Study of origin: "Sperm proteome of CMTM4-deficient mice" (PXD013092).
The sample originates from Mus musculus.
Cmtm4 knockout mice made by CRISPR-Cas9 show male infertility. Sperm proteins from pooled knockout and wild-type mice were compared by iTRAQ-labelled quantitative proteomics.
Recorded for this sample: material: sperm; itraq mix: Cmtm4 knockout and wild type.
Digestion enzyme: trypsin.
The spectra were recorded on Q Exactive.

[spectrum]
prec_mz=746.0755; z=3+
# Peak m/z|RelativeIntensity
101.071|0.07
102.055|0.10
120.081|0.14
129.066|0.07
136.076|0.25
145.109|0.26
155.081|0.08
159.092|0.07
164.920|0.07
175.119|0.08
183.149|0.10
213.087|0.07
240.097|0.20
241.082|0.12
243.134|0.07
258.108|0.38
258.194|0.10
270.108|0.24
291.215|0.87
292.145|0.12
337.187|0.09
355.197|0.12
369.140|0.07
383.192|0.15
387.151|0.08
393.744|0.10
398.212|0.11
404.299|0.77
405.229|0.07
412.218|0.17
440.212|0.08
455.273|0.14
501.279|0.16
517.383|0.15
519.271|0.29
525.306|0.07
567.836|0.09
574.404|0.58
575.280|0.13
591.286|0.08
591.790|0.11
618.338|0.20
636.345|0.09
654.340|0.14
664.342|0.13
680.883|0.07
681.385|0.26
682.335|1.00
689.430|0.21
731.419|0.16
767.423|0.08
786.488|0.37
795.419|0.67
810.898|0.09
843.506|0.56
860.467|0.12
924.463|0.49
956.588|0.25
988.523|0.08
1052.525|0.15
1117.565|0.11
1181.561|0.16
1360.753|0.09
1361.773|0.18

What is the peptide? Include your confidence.
1) (itraq4)-M(ox)LNYIEQEVIGPDGLIK(itraq4) (0.99)

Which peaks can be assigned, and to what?
291.215 (y1), 404.299 (y2), 517.383 (y3), 574.404 (y4), 689.430 (y5), 786.488 (y6), 393.744 (y6++), 843.506 (y7), 956.588 (y8), 292.145 (b1), 405.229 (b2), 519.271 (b3), 682.335 (b4), 795.419 (b5), 924.463 (b6), 1052.525 (b7), 1181.561 (b8), 455.273 (b3-CH4SO), 618.338 (b4-CH4SO), 731.419 (b5-CH4SO), 860.467 (b6-CH4SO), 988.523 (b7-CH4SO), 1117.565 (b8-CH4SO), 654.340 (a4), 767.423 (a5), 155.081 (internal-GP), 213.087 (internal-PD), 240.097 (internal-EQ-H2O), 243.134 (internal-IE), 258.108 (internal-EQ), 270.108 (internal-GPD), 369.140 (internal-EQE-H2O), 383.192 (internal-IGPD), 387.151 (internal-EQE), 101.071 (immonium Q), 102.055 (immonium E), 136.076 (immonium Y), 145.109 (tag ion)

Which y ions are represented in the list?
y1, y2, y3, y4, y5, y6, y7 and y8.

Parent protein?
Ropporin-1 (Ropn1, Q9ESG2), residues 183 to 199.

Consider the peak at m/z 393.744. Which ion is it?
At m/z 393.744: y6++, corresponding to the last 6 residues (PDGLIK), charge 2+.